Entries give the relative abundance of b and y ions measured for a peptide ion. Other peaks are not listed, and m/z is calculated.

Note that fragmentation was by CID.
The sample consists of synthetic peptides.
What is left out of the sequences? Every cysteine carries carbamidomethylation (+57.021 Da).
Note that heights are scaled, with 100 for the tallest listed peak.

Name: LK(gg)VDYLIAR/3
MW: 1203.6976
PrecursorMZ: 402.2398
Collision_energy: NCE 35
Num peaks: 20
175.119 4 y(1)
180.124 10 y(3)^2
236.666 10 y(4)^2
246.156 33 y(2)
285.666 2 b(4)^2
318.197 3 y(5)^2
356.229 2 b(2)
359.240 100 y(3)
367.198 8 b(5)^2
375.711 1 y(6)^2
423.740 69 b(6)^2
425.245 6 y(7)^2
455.298 1 b(3)
472.324 12 y(4)
480.282 23 b(7)^2
515.800 2 b(8)^2
546.314 3 y(8)^2
570.325 4 b(4)
733.388 23 b(5)
846.472 12 b(6)

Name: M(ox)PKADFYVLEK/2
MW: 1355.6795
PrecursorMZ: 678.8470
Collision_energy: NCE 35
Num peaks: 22
245.095 2 b(2)
276.155 5 y(2)
373.190 2 b(3)
389.239 10 y(3)
444.228 2 b(4)
484.731 5 b(8)^2
488.308 5 y(4)
541.273 6 b(9)^2
556.803 100 y(9)^2
559.254 7 b(5)
605.794 10 b(10)^2
651.371 7 y(5)
706.323 1 b(6)
798.440 12 y(6)
869.386 7 b(7)
913.467 12 y(7)
968.455 15 b(8)
984.504 41 y(8)
1081.539 10 b(9)
1112.599 15 y(9)
1209.651 3 y(10)
1210.581 12 b(10)

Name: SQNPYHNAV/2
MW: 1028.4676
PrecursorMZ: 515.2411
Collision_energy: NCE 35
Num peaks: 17
189.123 2 y(2)
216.098 60 b(2)
303.166 3 y(3)
330.141 18 b(3)
407.696 5 y(7)^2
421.183 3 b(7)^2
427.194 1 b(4)
440.225 11 y(4)
456.702 100 b(8)^2
471.725 2 y(8)^2
590.257 3 b(5)
603.289 3 y(5)
700.341 75 y(6)
727.316 8 b(6)
814.384 87 y(7)
841.359 5 b(7)
912.396 10 b(8)

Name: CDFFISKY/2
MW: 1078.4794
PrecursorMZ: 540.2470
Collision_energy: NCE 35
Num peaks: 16
182.081 29 y(1)
276.065 38 b(2)
310.176 27 y(2)
329.184 6 y(5)^2
397.208 100 y(3)
402.718 2 y(6)^2
423.133 71 b(3)
449.710 20 b(7)^2
510.292 58 y(4)
570.202 39 b(4)
657.361 61 y(5)
683.286 68 b(5)
770.318 34 b(6)
804.429 58 y(6)
898.413 40 b(7)
919.456 4 y(7)

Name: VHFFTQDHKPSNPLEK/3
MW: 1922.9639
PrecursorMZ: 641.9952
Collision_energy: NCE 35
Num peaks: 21
237.135 14 b(2)
266.139 1 b(4)^2
384.203 7 b(3)
456.761 3 y(8)^2
486.292 3 y(4)
506.735 1 b(8)^2
525.291 21 y(9)^2
531.271 1 b(4)
570.783 12 b(9)^2
619.309 2 b(10)^2
632.319 9 b(5)
697.357 5 y(12)^2
719.847 2 b(12)^2
770.891 21 y(13)^2
784.420 26 y(7)
824.915 2 b(14)^2
844.426 100 y(14)^2
875.405 9 b(7)
889.436 4 b(15)^2
912.515 3 y(8)
1049.574 3 y(9)

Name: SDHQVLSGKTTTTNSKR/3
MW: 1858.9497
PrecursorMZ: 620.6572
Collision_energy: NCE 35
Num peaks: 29
340.125 14 b(3)
353.696 3 y(6)^2
390.246 5 y(3)
404.220 3 y(7)^2
454.743 27 y(8)^2
468.184 27 b(4)
476.746 3 b(9)^2
504.289 11 y(4)
518.791 14 y(9)^2
527.270 14 b(10)^2
547.302 16 y(10)^2
567.252 30 b(5)
577.794 5 b(11)^2
590.818 19 y(11)^2
605.337 16 y(5)
647.360 70 y(12)^2
678.841 3 b(13)^2
680.336 22 b(6)
696.894 100 y(13)^2
706.384 32 y(6)
760.923 84 y(14)^2
767.368 8 b(7)
779.379 3 b(15)^2
807.432 43 y(7)
824.390 8 b(8)
829.453 19 y(15)^2
843.426 14 b(16)^2
908.480 41 y(8)
952.485 11 b(9)

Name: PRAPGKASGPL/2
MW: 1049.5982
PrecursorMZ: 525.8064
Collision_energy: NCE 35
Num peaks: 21
229.155 100 y(2)
254.161 27 b(2)
286.176 27 y(3)
304.187 3 b(6)^2
325.198 24 b(3)
339.706 5 b(7)^2
373.208 11 y(4)
383.222 11 b(8)^2
411.733 19 b(9)^2
422.251 5 b(4)
444.245 16 y(5)
460.259 24 b(10)^2
477.280 14 y(10)^2
479.272 19 b(5)
607.367 32 b(6)
629.362 11 y(7)
678.405 49 b(7)
726.414 27 y(8)
765.437 14 b(8)
797.452 41 y(9)
822.458 68 b(9)